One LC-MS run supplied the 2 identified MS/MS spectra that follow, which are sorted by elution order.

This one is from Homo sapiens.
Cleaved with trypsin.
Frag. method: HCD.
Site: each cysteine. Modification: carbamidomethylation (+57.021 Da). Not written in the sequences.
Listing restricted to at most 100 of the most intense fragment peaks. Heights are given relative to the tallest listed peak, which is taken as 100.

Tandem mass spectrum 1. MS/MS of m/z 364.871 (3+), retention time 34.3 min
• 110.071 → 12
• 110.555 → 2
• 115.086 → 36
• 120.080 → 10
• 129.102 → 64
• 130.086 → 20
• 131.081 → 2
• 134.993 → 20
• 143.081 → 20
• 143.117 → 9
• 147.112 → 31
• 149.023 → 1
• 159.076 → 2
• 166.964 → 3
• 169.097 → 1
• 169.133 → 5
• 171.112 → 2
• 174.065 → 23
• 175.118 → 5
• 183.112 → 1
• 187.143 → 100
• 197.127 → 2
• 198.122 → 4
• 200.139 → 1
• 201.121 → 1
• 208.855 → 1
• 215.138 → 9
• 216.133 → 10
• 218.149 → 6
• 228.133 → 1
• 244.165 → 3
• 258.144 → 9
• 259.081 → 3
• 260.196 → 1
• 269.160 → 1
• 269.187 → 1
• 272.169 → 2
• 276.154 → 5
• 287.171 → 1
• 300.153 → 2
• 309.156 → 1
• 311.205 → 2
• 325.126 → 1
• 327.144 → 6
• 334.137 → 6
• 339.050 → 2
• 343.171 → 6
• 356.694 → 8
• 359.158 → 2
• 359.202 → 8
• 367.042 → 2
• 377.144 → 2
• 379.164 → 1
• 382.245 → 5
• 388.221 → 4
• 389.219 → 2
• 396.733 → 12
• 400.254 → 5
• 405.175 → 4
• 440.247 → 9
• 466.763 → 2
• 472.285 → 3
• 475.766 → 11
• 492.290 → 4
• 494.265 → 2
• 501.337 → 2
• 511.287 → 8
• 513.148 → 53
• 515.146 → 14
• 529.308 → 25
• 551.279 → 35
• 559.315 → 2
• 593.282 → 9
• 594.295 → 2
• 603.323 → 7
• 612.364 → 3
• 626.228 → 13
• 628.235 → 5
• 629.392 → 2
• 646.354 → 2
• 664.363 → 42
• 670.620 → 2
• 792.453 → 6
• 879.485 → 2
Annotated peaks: 147.112 [y_1 +K] | 218.149 [y_2 +A] | 183.112 [y_3^2+ +F] | 551.279 [y_5 +GE] | 664.363 [y_6 +L] | 792.453 [y_7 +K] | 396.733 [y_7^2+] | 879.485 [y_8 +S] | 440.247 [y_8^2+] | 475.766 [y_9^2+ +A] | 511.287 [y_10^2+ +A] | 143.081 [b_2 +AA] | 129.102 [y_1-H2O] | 130.086 [y_1-NH3] | 200.139 [y_2-H2O] | 201.121 [y_2-NH3] | 646.354 [y_6-H2O] | 388.221 [y_7-NH3^2+] | 466.763 [y_9-H2O^2+] | 115.086 [a_2] | 269.160 [int. ASK-H2O] | 287.171 [int. ASK] | 300.153 [int. LGE] | 334.137 [int. GEF] | 400.254 [int. ASKL] | 405.175 [int. GEFA] | 120.080 [imm. F]
Possible peptides: {"AAASKLGEFAK": "very strong"}
Calculated mass: 1091.5975 Da
Intensity explained: 44%

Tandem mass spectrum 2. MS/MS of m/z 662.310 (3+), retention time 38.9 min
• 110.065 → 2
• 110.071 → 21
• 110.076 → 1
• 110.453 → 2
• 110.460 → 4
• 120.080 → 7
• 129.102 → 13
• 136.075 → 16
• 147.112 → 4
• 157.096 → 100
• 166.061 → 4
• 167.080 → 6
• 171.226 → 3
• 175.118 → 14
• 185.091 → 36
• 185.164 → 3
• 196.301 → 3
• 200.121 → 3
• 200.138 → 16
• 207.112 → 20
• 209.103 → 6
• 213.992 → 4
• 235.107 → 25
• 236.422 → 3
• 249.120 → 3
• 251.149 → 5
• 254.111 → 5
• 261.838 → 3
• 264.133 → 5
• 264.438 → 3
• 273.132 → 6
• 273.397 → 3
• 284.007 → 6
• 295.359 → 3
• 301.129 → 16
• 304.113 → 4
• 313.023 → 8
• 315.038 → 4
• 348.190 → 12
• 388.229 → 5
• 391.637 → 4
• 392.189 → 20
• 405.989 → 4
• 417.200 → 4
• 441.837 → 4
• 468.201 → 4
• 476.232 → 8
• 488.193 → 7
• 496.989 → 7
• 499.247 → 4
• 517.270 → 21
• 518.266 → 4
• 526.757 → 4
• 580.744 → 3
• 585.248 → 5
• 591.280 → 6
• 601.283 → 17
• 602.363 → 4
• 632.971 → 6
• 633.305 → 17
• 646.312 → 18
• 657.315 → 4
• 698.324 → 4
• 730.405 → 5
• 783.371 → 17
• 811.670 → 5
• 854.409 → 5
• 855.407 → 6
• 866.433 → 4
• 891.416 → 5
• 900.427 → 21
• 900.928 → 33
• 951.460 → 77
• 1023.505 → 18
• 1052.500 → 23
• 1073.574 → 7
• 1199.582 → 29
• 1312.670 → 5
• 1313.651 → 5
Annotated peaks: 175.118 [y_1 +R] | 388.229 [y_3 +NV] | 517.270 [y_4 +E] | 646.312 [y_5 +E] | 783.371 [y_6 +H] | 392.189 [y_6^2+] | 854.409 [y_7 +A] | 951.460 [y_8 +P] | 476.232 [y_8^2+] | 1052.500 [y_9 +T] | 526.757 [y_9^2+] | 1199.582 [y_10 +F] | 1312.670 [y_11 +I] | 900.427 [y_16^2+] | 632.971 [y_17^3+ +P] | 185.091 [b_2 +SP] | 591.280 [y_10-H2O^2+] | 891.416 [y_16-H2O^2+] | 167.080 [b_2-H2O] | 264.133 [b_3-H2O] | 157.096 [a_2] | 209.103 [int. AH] | 249.120 [int. FT] | 304.113 [int. SSE] | 488.193 [int. PSSSE] | 585.248 [int. PPSSSE] | 601.283 [int. PSSSEI] | 110.071 [imm. H] | 120.080 [imm. F] | 633.305 [y_17^3+ isotope] | 855.407 [y_7 isotope] | 900.928 [y_16^2+ isotope]
Possible peptides: {"SPPSSSEIFTPAHEENVR picked at isotope +1": "strong"}
Calculated mass: 1982.9334 Da
Intensity explained: 66%